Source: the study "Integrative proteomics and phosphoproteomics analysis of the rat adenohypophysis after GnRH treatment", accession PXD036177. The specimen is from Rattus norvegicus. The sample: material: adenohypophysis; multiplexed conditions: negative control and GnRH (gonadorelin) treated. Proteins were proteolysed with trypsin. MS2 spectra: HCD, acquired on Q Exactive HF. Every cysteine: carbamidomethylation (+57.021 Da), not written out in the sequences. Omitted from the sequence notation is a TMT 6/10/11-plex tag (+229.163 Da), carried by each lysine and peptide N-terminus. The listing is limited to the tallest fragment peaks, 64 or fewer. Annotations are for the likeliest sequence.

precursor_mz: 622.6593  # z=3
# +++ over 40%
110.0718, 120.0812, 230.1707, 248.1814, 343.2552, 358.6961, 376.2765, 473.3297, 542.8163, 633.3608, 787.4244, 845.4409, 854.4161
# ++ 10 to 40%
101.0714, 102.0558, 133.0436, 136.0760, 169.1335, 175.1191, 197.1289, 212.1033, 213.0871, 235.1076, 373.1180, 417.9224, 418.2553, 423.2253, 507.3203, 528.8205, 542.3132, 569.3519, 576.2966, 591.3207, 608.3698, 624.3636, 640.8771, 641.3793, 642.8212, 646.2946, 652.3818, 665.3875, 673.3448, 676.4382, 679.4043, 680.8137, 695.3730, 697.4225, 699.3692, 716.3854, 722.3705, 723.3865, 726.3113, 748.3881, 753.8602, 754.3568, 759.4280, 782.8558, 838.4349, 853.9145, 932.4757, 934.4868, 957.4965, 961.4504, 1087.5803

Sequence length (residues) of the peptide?
The peptide is 12 residues long.

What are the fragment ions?
mz,ion
376.2765,y(1) +K
473.3297,y(2) +P
633.3608,y(3) +C
748.3881,y(4) +D
845.4409,y(5) +P
423.2253,y(5)++
932.4757,y(6) +S
343.2552,b(1) +L
569.3519,b(3) +PE
716.3854,b(4) +M(ox)
787.4244,b(5) +A
934.4868,b(6) +F
759.4280,a(5)
373.1180,int. PDC
102.0558,Imm-E
120.0812,Imm-F
133.0436,Imm-C(cam)
230.1707,intact tag

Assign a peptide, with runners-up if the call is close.
LPEM(ox)AFSPDCPK (confidence 99%)

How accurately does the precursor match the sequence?
The m/z calculates to 622.6562, so the error is +4.9 ppm.

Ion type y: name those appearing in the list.
y1, y2, y3, y4, y5 and y6.

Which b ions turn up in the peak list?
b1, b3, b4, b5 and b6.